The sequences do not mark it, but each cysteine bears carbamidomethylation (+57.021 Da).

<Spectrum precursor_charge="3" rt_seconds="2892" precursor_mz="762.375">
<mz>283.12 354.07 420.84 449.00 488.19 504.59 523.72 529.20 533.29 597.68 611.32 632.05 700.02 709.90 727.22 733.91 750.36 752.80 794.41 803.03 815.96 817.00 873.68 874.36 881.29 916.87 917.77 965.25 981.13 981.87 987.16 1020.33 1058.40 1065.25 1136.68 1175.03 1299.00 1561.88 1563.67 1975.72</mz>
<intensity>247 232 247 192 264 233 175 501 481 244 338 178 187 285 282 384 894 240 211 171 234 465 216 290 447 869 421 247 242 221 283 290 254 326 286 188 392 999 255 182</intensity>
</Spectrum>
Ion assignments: 1561.88 b13, 916.87 y15^2+, 529.20 y9^2+, 533.29 b9^2+, 881.29 y14^2+, 1065.25 b9, 815.96 y13-H2O^2+, 981.87 y16^2+, 873.68 b15^2+
Proposed peptide: [-17.0265]-QVLEAIQHYYAFDNANIHR
Est. probability: 0.90
Theoretical neutral mass: 2284.1025 Da | Share of listed intensity explained: 33% | Cleavages seen: 7 of 18 | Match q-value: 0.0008 | Protein: cysteine desulfurase (C8U37_1128, A0A2T5IIS8) | Position in protein: 37-55 | Species: Trichococcus patagoniensis | Measured neutral mass: 2284.103 Da | Order taken from the database: Q1-L3, I6-Y9, A11-D13, N14-A15, N16-R19

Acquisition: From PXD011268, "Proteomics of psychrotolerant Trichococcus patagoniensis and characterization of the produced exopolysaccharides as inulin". Material from Trichococcus patagoniensis was analysed. Recorded for this sample: strain: DSM 18806T; material: cells; treatment: growth at 30 °C; extract: French press lysate, in-gel tryptic digest; fraction: gel slice b. Peptides were generated by digestion with trypsin. Instrument and fragmentation method: LTQ Orbitrap, CID. MS2 resolution: low (0.5 m/z tolerance).